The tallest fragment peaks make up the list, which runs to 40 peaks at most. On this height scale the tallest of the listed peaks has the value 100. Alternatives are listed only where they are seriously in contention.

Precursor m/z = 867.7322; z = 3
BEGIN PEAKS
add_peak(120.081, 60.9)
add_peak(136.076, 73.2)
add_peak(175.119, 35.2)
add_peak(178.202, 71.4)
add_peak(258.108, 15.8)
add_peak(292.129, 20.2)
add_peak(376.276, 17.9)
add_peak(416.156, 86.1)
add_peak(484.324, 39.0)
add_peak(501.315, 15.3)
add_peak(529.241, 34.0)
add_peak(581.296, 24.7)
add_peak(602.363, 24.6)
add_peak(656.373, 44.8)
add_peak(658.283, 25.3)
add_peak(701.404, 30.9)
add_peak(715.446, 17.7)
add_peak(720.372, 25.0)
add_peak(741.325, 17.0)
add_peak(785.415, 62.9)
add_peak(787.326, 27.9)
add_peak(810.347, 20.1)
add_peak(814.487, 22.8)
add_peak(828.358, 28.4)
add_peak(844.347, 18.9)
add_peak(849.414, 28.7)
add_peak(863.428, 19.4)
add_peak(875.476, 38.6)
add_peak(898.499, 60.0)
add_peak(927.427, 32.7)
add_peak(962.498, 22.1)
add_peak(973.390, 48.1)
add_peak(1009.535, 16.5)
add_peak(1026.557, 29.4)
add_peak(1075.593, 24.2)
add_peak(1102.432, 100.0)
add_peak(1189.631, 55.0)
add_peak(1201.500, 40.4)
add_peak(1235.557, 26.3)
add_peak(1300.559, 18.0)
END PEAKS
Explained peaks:
175.119,y1 +R
720.372,y6
849.414,y7 +E
962.498,y8 +L
416.156,b3 +DYH
529.241,b4 +I
658.283,b5 +E
787.326,b6 +E
844.347,b7 +G
973.390,b8 +E
1102.432,b9 +E
1201.500,b10 +V
484.324,y4-CH4SO
656.373,y6-CH4SO
785.415,y7-CH4SO
898.499,y8-CH4SO
1026.557,y9-CH4SO
292.129,int(YQ)
120.081,imm. F
136.076,imm. Y
Interpretation: DYHIEEGEEVFYQLEGDM[Oxidation]ILR
Chance of being right: 0.99
Other candidates: none
Modifications: oxidation on M18; Precursor error: +0.3 ppm; Matched intensity: 62%; Bond coverage: 12 of 20; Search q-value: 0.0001; From protein: 3-hydroxyanthranilate 3,4-dioxygenase (Haao, Q78JT3); Neutral mass: 2600.175 Da; Order taken from the database: D1-H3, F11-Q13, G16-L20

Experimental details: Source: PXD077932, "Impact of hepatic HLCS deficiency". The analysed material came from Mus musculus. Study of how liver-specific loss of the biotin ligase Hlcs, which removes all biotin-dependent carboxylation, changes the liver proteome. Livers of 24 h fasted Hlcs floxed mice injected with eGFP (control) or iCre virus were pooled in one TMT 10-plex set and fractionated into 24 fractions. Conditions of this sample: run type: fraction series; material: liver; genotype: Hlcs floxed; time: 24 h fasted; tmt mix: eGFP-injected control and iCre-injected Hlcs liver knockout; fraction: 2. For digestion, trypsin was used. MS/MS on Orbitrap Fusion Lumos, fragmentation by HCD.